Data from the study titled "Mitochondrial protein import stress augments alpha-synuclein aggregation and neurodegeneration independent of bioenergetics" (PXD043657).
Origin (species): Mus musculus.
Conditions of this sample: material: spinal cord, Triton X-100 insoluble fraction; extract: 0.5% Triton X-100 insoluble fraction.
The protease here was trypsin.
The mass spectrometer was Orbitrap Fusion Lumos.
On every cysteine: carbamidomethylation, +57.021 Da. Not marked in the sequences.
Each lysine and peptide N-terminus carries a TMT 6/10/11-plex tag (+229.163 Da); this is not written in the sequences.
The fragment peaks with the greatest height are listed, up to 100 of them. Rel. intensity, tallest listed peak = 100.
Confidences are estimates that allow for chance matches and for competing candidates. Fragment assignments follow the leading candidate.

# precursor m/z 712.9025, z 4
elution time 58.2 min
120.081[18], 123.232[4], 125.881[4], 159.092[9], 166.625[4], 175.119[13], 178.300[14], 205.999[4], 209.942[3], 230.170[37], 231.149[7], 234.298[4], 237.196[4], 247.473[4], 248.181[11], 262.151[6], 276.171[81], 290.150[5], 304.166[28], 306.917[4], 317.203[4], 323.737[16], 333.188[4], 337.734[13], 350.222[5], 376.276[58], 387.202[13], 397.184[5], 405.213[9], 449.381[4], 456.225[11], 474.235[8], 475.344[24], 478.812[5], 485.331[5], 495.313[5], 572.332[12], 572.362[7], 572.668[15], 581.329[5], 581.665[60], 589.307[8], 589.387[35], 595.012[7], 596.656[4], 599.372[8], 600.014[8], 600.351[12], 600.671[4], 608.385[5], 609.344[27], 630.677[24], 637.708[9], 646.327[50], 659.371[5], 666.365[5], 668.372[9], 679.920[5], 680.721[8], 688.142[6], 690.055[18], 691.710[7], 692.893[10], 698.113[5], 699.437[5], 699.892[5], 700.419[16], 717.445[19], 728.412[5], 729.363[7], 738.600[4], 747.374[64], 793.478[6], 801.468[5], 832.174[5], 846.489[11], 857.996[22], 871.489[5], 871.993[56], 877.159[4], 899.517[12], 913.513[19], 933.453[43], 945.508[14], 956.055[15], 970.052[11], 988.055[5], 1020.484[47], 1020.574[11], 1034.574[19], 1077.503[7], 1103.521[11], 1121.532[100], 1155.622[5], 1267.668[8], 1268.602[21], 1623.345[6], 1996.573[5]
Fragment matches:
m/z 376.28: y1 +K
m/z 475.34: y2 +V
m/z 589.39: y3 +N
m/z 717.45: y4 +Q
m/z 846.49: y5 +E
m/z 317.20: b1 +S
m/z 337.73: b2++ +K
m/z 871.99: b12++
m/z 581.67: b12+++
m/z 945.51: b13++ +M[Oxidation]
m/z 630.68: b13+++
m/z 668.37: b14+++ +L
m/z 572.36: y3-NH3
m/z 699.44: y4-H2O
m/z 700.42: y4-NH3
m/z 599.37: b7-NH3++
m/z 230.17: tag ion
Leading candidate: SKPVTSRPQSSEM[Oxidation]LEQNVK - 0.99
Modifications: oxidation on M13
Monoisotopic mass: 2847.5733 Da
Intensity explained: 28%